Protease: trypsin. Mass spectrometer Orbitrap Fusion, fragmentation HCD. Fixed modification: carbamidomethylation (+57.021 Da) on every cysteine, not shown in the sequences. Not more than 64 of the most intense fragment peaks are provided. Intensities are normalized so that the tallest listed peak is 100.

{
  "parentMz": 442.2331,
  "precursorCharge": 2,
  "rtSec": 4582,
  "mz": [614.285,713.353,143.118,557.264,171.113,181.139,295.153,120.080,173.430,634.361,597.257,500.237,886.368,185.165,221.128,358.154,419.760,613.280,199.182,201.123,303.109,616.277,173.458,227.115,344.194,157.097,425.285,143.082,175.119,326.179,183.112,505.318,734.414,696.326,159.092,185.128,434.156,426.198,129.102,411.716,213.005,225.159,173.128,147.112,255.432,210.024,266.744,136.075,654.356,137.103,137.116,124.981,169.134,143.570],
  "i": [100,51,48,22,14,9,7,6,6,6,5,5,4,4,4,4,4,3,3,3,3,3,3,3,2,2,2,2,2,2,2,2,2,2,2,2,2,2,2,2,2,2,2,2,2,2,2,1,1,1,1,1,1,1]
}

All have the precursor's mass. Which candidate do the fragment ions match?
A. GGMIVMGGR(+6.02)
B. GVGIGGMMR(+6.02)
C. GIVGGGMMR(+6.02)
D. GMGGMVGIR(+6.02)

Option C.

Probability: 99%
Assignments: 181.139 -> y_1 +R(+6.02); 500.237 -> y_4 +GMM; 557.264 -> y_5 +G; 614.285 -> y_6 +G; 713.353 -> y_7 +V; 171.113 -> b_2 +GI; 295.153 -> y_2-NH3; 426.198 -> y_3-NH3; 597.257 -> y_6-NH3; 696.326 -> y_7-NH3; 143.118 -> a_2; 129.102 -> VG-CO internal; 157.097 -> VG internal